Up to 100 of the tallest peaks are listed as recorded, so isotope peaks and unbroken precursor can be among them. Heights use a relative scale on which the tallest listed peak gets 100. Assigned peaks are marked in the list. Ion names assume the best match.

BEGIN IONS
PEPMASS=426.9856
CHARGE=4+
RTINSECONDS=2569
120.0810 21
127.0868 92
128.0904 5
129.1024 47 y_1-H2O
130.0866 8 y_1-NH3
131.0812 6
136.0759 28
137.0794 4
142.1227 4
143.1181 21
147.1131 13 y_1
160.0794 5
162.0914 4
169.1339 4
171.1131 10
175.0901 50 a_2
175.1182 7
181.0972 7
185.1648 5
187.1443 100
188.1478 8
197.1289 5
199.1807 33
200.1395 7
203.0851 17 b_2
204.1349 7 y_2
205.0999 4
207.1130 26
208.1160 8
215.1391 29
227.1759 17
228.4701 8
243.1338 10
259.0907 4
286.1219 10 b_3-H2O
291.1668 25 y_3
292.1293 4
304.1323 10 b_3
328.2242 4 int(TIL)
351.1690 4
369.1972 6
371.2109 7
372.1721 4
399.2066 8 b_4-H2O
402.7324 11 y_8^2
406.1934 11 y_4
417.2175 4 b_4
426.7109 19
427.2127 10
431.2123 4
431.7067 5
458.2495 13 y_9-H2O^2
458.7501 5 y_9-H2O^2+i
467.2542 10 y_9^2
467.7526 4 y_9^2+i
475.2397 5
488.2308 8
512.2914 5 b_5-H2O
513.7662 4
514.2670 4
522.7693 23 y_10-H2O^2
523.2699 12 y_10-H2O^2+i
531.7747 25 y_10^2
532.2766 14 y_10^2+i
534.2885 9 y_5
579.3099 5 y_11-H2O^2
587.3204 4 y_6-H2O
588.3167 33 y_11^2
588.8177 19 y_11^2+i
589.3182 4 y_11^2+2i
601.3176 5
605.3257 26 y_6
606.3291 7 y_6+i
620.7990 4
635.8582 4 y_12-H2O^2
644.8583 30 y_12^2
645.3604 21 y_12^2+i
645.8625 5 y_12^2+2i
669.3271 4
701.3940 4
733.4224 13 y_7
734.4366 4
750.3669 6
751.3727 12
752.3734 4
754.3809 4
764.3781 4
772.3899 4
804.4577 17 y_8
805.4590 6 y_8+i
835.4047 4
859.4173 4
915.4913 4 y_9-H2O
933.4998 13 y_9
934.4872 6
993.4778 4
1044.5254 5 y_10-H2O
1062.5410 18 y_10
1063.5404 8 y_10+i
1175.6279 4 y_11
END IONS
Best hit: AMTILLEEAKAKDSGK [secure, 99%]
Formula: C73H129N19O25S | Error: +0.3 ppm | Matched intensity: 48% | From protein: Double-stranded RNA-specific adenosine deaminase (ADAR, P55265) | Location: 565-580 | Observed mass: 1703.913 Da

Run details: Organism(s): Homo sapiens. Recorded for this sample: strain: HEK-293T; material: nuclear extract; extract: mNeonGreen-Trap immunoprecipitation. enzyme=trypsin. Acquisition details: instrument Orbitrap Exploris 480, fragmentation HCD.